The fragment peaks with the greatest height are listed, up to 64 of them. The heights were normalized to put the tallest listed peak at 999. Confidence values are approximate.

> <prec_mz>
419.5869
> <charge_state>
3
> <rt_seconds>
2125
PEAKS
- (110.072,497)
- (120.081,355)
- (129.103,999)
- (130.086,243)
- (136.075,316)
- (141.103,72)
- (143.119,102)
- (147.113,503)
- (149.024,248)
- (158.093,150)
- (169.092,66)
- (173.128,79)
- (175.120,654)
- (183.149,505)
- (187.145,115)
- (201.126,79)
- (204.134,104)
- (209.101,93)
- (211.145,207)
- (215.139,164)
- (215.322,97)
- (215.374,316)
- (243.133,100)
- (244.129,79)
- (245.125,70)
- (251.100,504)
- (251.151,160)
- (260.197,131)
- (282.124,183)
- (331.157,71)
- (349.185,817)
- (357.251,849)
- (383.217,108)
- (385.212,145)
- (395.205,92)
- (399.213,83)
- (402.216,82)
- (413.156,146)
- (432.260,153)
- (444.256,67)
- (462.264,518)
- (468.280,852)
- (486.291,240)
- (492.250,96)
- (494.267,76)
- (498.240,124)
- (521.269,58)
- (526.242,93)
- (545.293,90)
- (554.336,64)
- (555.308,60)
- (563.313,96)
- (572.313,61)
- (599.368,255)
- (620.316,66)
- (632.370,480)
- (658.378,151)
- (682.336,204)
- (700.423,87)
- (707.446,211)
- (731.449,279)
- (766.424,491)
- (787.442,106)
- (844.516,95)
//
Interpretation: IKDLSTIEPLK
Confidence: 70%
Also possible: LKDISTLEPLK, 30%
The sequence fits with Ile and with Leu.
Explained peaks (top candidate): 129.103 y1-H2O | 468.280 y4-H2O | 357.251 y3 | 147.113 y1 | 599.368 y5 | 130.086 y1-NH3 | 486.291 y4 | 658.378 b6 | 260.197 y2 | 787.442 y7 | 700.423 y6
Further peaks fit a co-eluting peptide: MGSHLVGIISSR [z=3] - 175.120 y1 | 349.185 y3 | 462.264 y4 | 526.242 b5 | 632.370 y6 | 682.336 b7

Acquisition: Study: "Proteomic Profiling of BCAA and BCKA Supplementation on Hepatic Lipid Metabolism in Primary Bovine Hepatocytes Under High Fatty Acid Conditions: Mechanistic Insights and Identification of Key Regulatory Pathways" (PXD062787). Taxonomy: Bos taurus. The study asks how extra branched-chain amino acids (BCAA) or their keto acids (BCKA) change the proteome and lipid droplet accumulation of primary bovine hepatocytes exposed to physiologically high fatty acid levels. Cells were cultured for 72 h in a serum-free medium mimicking early postpartum plasma (control) or the same medium with 33% extra BCAA or BCKA, with six biological replicates per group, and analysed by label-free quantitative proteomics. Sample details: material: primary hepatocytes; treatment: BCAA supplementation (33% extra valine, leucine, isoleucine); medium: serum-free medium mimicking early postpartum plasma with 1 mM fatty acids; time: 72 h. The digestion used trypsin. Spectra from Q Exactive.